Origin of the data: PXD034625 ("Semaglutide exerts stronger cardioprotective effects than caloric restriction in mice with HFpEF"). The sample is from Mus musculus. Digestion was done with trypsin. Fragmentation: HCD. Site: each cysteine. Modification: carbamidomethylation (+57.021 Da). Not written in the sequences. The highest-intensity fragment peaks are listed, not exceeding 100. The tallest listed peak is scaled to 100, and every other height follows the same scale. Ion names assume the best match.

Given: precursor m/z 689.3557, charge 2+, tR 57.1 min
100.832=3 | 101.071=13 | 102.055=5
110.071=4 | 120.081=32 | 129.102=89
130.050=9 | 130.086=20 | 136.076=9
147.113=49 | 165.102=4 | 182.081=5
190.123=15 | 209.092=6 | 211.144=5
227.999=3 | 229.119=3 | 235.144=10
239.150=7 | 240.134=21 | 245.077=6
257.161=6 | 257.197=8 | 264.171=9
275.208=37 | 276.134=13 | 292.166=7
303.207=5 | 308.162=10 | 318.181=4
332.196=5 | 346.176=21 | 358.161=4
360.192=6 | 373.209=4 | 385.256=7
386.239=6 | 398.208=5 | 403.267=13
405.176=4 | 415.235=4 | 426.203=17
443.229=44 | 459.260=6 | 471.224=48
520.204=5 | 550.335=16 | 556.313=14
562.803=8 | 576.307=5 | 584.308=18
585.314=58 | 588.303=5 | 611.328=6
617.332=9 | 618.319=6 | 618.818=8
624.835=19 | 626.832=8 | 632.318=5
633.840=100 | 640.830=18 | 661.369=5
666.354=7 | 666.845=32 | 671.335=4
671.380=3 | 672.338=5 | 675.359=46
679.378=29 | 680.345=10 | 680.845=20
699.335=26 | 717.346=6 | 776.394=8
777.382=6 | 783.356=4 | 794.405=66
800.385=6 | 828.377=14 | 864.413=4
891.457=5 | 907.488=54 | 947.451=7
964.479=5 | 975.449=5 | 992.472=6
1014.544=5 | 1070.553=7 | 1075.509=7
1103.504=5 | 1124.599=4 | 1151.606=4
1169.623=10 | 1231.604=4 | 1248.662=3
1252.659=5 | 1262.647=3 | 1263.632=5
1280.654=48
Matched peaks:
101.071	imm. Q
102.055	imm. E
120.081	imm. F
129.102	y1-H2O
130.086	y1-NH3
136.076	imm. Y
147.113	y1
257.197	y2-H2O
275.208	y2
308.162	b3
358.161	int. LDE
385.256	y3-H2O
386.239	y3-NH3
403.267	y3
405.176	int. EFQ
443.229	a4
471.224	b4
520.204	int. DEFQ
550.335	y4
556.313	a5
584.308	b5
661.369	y5-H2O
679.378	y5
680.345	precursor-H2O++
680.845	precursor-NH3++
699.335	b6
776.394	y6-H2O
777.382	y6-NH3
794.405	y6
800.385	a7
828.377	b7
907.488	y7
947.451	a8
975.449	b8
1070.553	y8
1075.509	a9
1103.504	b9
1231.604	b10
Candidates, best first: {"VQ[Ammonia-loss]PYLDEFQKK": "70%"}